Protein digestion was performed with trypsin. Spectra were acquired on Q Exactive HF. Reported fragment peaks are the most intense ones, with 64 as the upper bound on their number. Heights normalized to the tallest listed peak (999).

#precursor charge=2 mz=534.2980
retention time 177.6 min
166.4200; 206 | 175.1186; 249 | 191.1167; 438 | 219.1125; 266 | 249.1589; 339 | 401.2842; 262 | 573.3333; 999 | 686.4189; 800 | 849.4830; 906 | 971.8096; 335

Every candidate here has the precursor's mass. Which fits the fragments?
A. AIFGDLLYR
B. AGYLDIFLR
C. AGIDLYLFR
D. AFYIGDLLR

D, AFYIGDLLR.

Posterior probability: 99%
Assignments:
175.1186	y1
191.1167	a2
219.1125	b2
401.2842	y3
573.3333	y5
686.4189	y6
849.4830	y7